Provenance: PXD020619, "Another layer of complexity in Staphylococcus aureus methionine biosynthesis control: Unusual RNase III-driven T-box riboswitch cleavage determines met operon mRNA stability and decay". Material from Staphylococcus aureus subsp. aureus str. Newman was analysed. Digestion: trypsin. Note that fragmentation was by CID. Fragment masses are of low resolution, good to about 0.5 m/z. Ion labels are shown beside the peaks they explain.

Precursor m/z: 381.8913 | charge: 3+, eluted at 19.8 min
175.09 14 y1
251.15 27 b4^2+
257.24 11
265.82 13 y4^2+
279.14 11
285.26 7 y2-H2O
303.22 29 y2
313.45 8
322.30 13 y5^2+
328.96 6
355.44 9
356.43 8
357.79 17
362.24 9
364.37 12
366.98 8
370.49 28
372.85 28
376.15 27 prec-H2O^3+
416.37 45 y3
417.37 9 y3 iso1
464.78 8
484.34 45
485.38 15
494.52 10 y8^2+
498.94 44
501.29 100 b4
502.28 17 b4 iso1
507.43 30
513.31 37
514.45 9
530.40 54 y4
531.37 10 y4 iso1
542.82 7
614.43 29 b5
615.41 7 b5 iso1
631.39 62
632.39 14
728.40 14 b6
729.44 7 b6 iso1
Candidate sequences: {"RETNLNIKR": 0.99}
Formula: C47H86N18O15
Calculated monoisotopic mass: 1142.6520 Da
Error: +0.1 ppm
Measured neutral mass: 1142.652 Da